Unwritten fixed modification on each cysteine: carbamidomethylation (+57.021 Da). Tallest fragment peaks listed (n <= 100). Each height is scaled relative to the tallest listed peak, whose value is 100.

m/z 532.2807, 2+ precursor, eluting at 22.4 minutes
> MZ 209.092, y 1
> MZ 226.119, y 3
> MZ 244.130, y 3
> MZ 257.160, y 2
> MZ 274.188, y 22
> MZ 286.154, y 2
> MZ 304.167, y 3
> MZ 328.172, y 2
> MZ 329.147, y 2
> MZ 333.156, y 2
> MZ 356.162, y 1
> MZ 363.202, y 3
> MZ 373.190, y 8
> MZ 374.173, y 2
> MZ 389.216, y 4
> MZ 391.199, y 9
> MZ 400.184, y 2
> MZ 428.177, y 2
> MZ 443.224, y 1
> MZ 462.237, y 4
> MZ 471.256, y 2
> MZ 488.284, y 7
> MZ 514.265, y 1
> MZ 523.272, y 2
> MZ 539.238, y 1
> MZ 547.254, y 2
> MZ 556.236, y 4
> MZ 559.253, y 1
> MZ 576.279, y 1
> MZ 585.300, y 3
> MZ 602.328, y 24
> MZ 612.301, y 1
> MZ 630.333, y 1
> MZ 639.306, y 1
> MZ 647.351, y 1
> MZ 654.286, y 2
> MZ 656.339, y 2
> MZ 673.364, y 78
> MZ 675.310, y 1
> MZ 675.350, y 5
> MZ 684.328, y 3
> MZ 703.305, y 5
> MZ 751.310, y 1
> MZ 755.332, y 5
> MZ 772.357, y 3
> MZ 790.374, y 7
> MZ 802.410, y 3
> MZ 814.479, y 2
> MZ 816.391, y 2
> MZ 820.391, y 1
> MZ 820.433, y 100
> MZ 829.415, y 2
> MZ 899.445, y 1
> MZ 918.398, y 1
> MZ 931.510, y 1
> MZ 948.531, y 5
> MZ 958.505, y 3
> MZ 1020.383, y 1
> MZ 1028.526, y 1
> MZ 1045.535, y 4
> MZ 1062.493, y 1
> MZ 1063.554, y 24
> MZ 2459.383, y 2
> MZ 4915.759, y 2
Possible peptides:
#1 DKFANVDVR | near certain
Precursor error: +1.0 ppm; Cleavages seen: 7 of 8; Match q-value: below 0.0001
Ion assignments:
b2-H2O+	226.119
b2+	244.130
y2-NH3+	257.160
y2+	274.188
internal NVD	329.147
internal FAN	333.156
a3+	363.202
b3-H2O+	373.190
b3-NH3+	374.173
y3+	389.216
b3+	391.199
internal ANVD	400.184
b4+	462.237
y4-NH3+	471.256
y4+	488.284
precursor-H2O++	523.272
b5-NH3+	559.253
b5+	576.279
y5-NH3+	585.300
y5+	602.328
a6+	647.351
y6-NH3+	656.339
y6+	673.364
b6+	675.350
b7-H2O+	772.357
b7+	790.374
y7+	820.433
y8-NH3+	931.510
y8+	948.531
precursor+	1063.554

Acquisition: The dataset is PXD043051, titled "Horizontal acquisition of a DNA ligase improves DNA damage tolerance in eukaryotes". The specimen is from Adineta vaga. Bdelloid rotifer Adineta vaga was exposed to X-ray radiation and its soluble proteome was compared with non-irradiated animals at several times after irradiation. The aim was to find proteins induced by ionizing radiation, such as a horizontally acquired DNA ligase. Sample conditions: material: whole animal soluble protein extract. Digestion of the proteins employed trypsin. Note that the instrument was timsTOF Pro.